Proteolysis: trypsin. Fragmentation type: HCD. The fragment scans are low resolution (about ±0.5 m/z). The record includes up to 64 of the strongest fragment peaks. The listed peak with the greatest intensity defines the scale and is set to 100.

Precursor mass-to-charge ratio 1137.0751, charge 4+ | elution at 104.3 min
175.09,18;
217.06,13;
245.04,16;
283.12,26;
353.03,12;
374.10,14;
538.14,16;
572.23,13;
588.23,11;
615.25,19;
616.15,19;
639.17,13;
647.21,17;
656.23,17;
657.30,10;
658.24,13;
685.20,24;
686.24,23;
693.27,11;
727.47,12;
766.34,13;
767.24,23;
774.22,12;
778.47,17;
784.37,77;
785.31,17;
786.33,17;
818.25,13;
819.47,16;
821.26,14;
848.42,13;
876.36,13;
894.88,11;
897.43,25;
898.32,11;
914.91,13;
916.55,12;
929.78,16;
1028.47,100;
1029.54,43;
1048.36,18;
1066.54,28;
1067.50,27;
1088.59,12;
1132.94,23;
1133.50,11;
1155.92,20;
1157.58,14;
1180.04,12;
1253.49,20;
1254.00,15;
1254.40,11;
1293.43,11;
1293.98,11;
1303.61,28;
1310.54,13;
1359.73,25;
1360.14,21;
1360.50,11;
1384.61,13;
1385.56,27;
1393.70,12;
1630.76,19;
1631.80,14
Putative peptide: LHTDAFVPGQPFELQFLVLENEYQVFVNNKPIC(cam)QFAHR
How sure: 0.90
Elemental formula: C211H310N54O57S
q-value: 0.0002
Residues the ladder does not order: L1-A5, P8-Q10, P11-F12, E13-F16, V18-V25, F26-V27, N28-K30, P31-I32, Q34-H37
Fragment assignments:
1028.47  y8+
784.37  b7+
1029.54  y8+ isotope
1066.54  b10+
1303.61  y21++
1359.73  y22++
685.20  b6+
1253.49  y20++ or y10-NH3+
1630.76  y13+
175.09  y1+
785.31  b7+ isotope
538.14  b5+
1631.80  y13+ isotope
1384.61  y11+
818.25  y6+
658.24  y5+
914.91  b16++
1310.54  b12+
766.34  b7-H2O+